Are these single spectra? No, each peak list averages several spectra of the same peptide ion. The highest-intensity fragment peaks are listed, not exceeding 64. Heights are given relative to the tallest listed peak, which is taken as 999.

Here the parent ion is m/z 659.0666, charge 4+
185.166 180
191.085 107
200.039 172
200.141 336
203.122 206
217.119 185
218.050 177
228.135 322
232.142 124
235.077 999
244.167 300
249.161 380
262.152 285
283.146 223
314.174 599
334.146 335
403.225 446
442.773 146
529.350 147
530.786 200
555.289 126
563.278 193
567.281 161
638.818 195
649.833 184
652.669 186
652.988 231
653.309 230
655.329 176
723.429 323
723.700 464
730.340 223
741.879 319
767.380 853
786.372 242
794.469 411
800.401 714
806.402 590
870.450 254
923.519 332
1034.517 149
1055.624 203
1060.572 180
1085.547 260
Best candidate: SM(+15.99)VMTEAQKESTAYHEAGHAIIGR (99%)
Chemical formula: C110H177N33O38S2 | Monoisotopic mass: 2632.2374 Da | Explained intensity: 49% | Backbone bonds with an ion: 13 of 23 | From protein: ATP-dependent zinc metalloprotease FtsH (ftsH, P0AAI3) | Protein positions: 400-423
Peak assignments: 232.142 -> y2 +GR, 529.350 -> y5 +AII, 723.429 -> y7 +GH, 794.469 -> y8 +A, 923.519 -> y9 +E, 1060.572 -> y10 +H, 530.786 -> y10²⁺, 741.879 -> y14²⁺, 806.402 -> y15²⁺ +E, 870.450 -> y16²⁺ +K, 1034.517 -> y19²⁺ +EAQ, 723.700 -> y20³⁺ +T, 767.380 -> y21³⁺ +M, 800.401 -> y22³⁺ +V, 235.077 -> b2 +SM(+15.99), 334.146 -> b3 +V

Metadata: In terms of species, the sample is from Escherichia coli. The data were collected using HCD fragmentation.